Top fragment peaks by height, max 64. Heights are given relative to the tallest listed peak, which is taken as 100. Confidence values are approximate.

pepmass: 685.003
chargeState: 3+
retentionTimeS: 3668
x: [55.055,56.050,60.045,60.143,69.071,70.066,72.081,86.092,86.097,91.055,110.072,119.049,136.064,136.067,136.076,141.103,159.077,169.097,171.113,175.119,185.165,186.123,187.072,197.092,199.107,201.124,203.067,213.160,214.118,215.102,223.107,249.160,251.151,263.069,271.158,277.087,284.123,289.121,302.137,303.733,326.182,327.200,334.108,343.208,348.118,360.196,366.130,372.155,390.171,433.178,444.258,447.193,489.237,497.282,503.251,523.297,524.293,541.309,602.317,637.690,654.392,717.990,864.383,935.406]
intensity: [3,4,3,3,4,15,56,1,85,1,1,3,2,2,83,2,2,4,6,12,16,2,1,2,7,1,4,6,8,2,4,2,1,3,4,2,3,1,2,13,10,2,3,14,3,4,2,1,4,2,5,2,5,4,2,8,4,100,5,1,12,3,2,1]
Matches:
  VIM(+15.99)ELM(+15.99)DAVDSYIPTPAR	99%
Monoisotopic mass: 2051.9908 Da | Explained intensity: 88% | Bond coverage: 10 of 17 | Protein: Elongation factor Tu (tuf, A0A3F3H228) | Residues: 188-205 | Protein's organism: Fructobacillus tropaeoli | Order not shown by the fragments: V1-I2, M6-D7, A8-Y12, P16-A17
Peak annotations: 175.119 is y1; 343.208 is y3; 444.258 is y4; 541.309 is y5; 271.158 is y5++; 654.392 is y6; 213.160 is b2; 360.196 is b3; 489.237 is b4; 602.317 is b5; 864.383 is b7; 326.182 is y3-NH3; 214.118 is y4-NH3++; 523.297 is y5-H2O; 185.165 is a2; 141.103 is internal PA-CO; 159.077 is internal DA-CO; 169.097 is internal PA; 171.113 is internal AV; 187.072 is internal DA; 199.107 is internal PT; 203.067 is internal DS; 215.102 is internal VD; 263.069 is internal M(+15.99)D; 277.087 is internal M(+15.99)E; 284.123 is internal VDS-H2O; 302.137 is internal VDS; 334.108 is internal M(+15.99)DA; 348.118 is internal DSY-H2O; 366.130 is internal DSY; 390.171 is internal IM(+15.99)E; 433.178 is internal M(+15.99)DAV; 447.193 is internal LM(+15.99)DA; 503.251 is internal IM(+15.99)EL; 60.045 is imm S; 70.066 is imm P; 72.081 is imm V; 86.097 is imm L/I; 136.076 is imm Y

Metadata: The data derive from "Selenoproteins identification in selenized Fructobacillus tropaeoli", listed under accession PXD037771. The material is from Fructobacillus tropaeoli. Experimental condition: strain: CRL 2034; material: cell-free extract; medium: MRSf; time: 24 h growth; extract: size-exclusion chromatography selenium peak fraction, trypsin digest. Proteins were subjected to digestion with trypsin. Mass spectrometer: Q Exactive HF. Fragmentation method: HCD.